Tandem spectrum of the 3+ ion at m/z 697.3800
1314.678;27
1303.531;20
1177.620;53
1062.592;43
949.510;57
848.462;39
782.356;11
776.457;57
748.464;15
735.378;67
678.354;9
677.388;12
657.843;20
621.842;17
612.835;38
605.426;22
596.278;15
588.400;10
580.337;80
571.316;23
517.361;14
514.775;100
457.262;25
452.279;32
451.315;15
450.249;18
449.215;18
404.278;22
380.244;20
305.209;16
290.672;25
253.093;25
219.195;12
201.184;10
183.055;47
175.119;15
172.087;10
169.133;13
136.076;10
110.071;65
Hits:
  (itraq8)-FQPVHDLTIGVEFGAR, probability 99%
Modifications: an iTRAQ 8-plex tag on the N-terminus | Elemental formula: C89[13C]7H148N25[15N]O26 | Calculated monoisotopic mass: 2089.1263 Da | Precursor mass error: -3.9 ppm | Backbone bonds with an ion: 12 of 15 | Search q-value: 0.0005 | Source protein: Uncharacterized protein (Rab2, B7G5M5) | Location: 31-46 | Precursor neutral mass: 2089.118 Da
Fragment assignments:
imm. H: 110.071
y1: 175.119
HD internal: 253.093
PVHD internal: 449.215
y4: 450.249
b1: 452.279
b5 2+: 457.262
b6 2+: 514.775
b7 2+: 571.316
b2: 580.337
b8-H2O 2+: 612.835
b8 2+: 621.842
y12 2+: 657.843
b3: 677.388
y6: 678.354
y7: 735.378
a4: 748.464
b4: 776.457
y8: 848.462
y9: 949.510
y10: 1062.592
y11: 1177.620
y12: 1314.678

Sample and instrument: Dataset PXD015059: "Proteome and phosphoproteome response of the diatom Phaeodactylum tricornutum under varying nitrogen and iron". Biological source: Phaeodactylum tricornutum. Conditions of this sample: material: cells. Protease for the digest: trypsin. Acquired on LTQ Orbitrap Velos.